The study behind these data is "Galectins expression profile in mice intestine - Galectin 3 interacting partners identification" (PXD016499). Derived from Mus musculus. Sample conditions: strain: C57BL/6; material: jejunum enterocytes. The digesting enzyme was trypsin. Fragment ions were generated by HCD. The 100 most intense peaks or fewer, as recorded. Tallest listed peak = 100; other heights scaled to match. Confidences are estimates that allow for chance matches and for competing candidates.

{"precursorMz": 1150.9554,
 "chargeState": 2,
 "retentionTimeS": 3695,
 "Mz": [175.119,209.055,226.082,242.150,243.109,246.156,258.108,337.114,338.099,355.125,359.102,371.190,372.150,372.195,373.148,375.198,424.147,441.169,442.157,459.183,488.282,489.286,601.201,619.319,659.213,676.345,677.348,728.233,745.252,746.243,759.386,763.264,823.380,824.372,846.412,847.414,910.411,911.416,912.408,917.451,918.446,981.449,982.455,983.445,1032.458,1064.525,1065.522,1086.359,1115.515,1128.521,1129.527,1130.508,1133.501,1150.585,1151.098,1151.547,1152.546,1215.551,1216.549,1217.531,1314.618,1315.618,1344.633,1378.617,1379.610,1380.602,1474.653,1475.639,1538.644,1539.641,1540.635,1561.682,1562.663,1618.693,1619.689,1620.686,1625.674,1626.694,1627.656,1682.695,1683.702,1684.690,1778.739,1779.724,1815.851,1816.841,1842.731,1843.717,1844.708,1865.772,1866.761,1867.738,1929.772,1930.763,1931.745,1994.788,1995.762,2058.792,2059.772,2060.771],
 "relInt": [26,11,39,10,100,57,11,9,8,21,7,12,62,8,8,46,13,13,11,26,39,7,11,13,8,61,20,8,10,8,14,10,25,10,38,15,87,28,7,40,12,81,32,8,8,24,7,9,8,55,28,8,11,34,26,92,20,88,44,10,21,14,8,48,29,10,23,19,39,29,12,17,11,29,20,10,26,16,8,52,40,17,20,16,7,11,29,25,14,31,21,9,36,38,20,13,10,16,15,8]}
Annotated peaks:
y1+	175.119
y2+	246.156
y3+	375.198
y4+	488.282
y5+	619.319
y6+	676.345
y7+	823.380
y8+	910.411
y9+	981.449
y10+	1128.521
y11+	1215.551
y12+	1378.617
y13+	1538.644
y14+	1625.674
y15+	1682.695
y16+	1842.731
y17+	1929.772
y18+	2058.792
b2+	243.109
b3+	372.150
b4+	459.183
b7+	763.264
b9+	1086.359
y7-CH4SO+	759.386
y8-CH4SO+	846.412
y9-CH4SO+	917.451
y10-CH4SO+	1064.525
y11-CH4SO+	1151.547
y12-CH4SO+	1314.618
y13-CH4SO+	1474.653
y14-CH4SO+	1561.682
y15-CH4SO+	1618.693
y16-CH4SO+	1778.739
y17-CH4SO+	1865.772
b2-NH3+	226.082
b3-NH3+	355.125
b4-H2O+	441.169
b4-NH3+	442.157
b5-H2O+	601.201
b6-NH3+	659.213
b7-H2O+	745.252
b7-NH3+	746.243
QE internal	258.108
y4+ 13C	489.286
y6+ 13C	677.348
y8-CH4SO+ 13C	847.414
y8+ 13C	911.416
y9+ 13C	982.455
y10-CH4SO+ 13C	1065.522
y10+ 13C	1129.527
y11-CH4SO+ 13C	1152.546
y11+ 13C	1216.549
y12-CH4SO+ 13C	1315.618
y12+ 13C	1379.610
y12+ 13C2	1380.602
y13+ 13C	1539.641
y13+ 13C2	1540.635
y15-CH4SO+ 13C	1619.689
y15-CH4SO+ 13C2	1620.686
y15+ 13C	1683.702
y17-CH4SO+ 13C	1866.761
y17+ 13C	1930.763
Proposed sequence: NQESC(cam)GSC(cam)YSFASM(ox)GMLEAR 99%
Share of listed intensity explained: 81% | Cleavages seen: 18 of 19 | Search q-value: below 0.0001 | Neutral mass: 2299.896 Da | Order not shown by the fragments: N1-Q2